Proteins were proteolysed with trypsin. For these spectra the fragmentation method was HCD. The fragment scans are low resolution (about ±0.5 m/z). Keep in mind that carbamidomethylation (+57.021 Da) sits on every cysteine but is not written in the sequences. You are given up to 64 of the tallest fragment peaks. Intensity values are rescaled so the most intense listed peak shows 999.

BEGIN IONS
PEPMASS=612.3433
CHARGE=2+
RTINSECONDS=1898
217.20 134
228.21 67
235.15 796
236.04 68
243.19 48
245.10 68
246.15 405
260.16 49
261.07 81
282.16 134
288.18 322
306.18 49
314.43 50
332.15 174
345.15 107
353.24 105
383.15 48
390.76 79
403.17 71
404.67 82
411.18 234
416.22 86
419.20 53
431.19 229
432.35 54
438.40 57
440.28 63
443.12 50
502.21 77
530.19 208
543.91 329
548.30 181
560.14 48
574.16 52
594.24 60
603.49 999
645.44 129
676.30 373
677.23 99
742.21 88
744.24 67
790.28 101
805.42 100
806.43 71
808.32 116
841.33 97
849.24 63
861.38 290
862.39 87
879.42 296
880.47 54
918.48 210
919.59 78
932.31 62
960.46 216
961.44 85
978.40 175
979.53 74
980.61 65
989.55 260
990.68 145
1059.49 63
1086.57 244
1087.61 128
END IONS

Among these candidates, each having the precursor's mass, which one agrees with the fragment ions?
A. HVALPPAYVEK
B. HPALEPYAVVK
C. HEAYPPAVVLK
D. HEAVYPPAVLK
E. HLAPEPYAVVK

HPALEPYAVVK, option B.

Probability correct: 99%
Identified fragments: 217.20 (b2-H2O), 228.21 (y2-H2O), 235.15 (b2), 246.15 (y2), 288.18 (b3-H2O), 306.18 (b3), 345.15 (y3), 403.17 (y7++), 404.67 (b7++), 416.22 (y4), 419.20 (b4), 530.19 (b5-H2O), 543.91 (y10++), 548.30 (b5), 603.49 (precursor-H2O++), 645.44 (b6), 676.30 (y6), 677.23 (y6 13C), 790.28 (b7-H2O), 805.42 (y7), 808.32 (b7), 861.38 (b8-H2O), 862.39 (b8-H2O 13C), 879.42 (b8), 880.47 (b8 13C), 918.48 (y8), 919.59 (y8 13C), 960.46 (b9-H2O), 961.44 (b9-H2O 13C), 978.40 (b9), 979.53 (b9 13C), 989.55 (y9), 990.68 (y9 13C), 1059.49 (b10-H2O), 1086.57 (y10), 1087.61 (y10 13C)